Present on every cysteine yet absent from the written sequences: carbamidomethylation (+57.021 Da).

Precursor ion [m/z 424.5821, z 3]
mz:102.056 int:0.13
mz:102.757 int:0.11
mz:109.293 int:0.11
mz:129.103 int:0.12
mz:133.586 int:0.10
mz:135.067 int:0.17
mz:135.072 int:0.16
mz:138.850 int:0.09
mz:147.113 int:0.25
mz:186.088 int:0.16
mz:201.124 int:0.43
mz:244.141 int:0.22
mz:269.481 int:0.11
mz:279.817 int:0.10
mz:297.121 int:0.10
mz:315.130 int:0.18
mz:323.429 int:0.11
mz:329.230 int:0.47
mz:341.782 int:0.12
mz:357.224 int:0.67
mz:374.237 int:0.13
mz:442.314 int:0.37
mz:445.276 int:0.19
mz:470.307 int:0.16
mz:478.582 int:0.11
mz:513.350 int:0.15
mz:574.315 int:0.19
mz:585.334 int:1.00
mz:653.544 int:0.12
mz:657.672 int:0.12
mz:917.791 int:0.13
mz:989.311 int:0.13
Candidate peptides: {"RSLLDLEANIK": 0.99}
Intensity explained: 71%
Cleavages seen: 8 of 10
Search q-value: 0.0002
Taxon: Mus musculus
Observed mass: 1270.724 Da
Order taken from the database: R1-S2, N9-I10
Labelled peaks: 147.113: y1+ | 374.237: y3+ | 445.276: y4+ | 574.315: y5+ | 244.141: b2+ | 357.224: b3+ | 470.307: b4+ | 585.334: b5+ | 129.103: y1-H2O+ | 329.230: a3+ | 442.314: a4+ | 186.088: int AN | 201.124: int SL | 297.121: int EAN-H2O | 315.130: int EAN | 102.056: E immonium

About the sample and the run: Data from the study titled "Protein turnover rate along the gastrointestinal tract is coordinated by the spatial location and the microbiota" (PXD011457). Source organism: Mus musculus. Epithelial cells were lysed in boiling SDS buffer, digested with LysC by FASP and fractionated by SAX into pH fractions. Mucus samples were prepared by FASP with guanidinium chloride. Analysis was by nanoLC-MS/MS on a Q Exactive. Sample conditions: fraction: SAX fraction pH 11. Peptide fragmentation: HCD.